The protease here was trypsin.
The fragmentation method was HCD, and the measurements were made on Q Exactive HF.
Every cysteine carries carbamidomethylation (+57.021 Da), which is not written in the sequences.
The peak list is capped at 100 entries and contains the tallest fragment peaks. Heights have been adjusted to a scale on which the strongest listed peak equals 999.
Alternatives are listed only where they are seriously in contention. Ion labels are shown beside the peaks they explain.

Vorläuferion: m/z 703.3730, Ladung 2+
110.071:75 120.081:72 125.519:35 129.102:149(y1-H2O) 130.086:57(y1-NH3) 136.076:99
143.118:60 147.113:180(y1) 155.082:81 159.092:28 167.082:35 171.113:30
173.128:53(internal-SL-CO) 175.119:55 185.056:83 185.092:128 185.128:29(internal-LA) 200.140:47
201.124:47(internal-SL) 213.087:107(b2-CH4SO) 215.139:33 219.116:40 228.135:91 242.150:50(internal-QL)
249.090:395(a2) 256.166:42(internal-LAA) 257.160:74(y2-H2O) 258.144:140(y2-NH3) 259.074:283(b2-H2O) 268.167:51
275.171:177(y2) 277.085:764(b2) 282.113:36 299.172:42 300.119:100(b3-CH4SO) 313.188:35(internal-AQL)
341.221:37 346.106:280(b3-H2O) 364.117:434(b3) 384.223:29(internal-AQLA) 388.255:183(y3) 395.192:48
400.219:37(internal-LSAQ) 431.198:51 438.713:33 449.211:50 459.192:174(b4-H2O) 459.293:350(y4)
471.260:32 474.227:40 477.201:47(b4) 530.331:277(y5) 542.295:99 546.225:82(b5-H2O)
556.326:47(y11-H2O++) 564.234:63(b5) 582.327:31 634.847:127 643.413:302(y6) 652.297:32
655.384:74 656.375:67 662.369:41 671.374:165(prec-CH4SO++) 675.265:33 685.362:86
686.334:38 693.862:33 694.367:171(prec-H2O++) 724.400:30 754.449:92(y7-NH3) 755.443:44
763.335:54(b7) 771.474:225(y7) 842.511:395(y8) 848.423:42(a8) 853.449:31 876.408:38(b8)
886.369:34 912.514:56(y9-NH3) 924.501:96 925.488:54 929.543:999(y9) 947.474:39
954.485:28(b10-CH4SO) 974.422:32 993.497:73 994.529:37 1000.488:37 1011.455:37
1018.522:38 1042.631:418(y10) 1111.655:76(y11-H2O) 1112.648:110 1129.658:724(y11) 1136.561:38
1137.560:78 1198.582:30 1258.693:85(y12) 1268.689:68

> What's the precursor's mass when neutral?
1404.731 Da, found by subtracting 1.00728 from the m/z and multiplying the difference by 2.

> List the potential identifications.
M(+15.99)ESLSAQLAALQK
Conf.: 0.99

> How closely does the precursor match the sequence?
Against the calculated m/z of 703.3714, the error is +2.3 ppm.

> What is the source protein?
Lamin B1 (lmnb1, A0A8D3A4T1), residues 322 to 334; it is shared, with other genes numbering 1.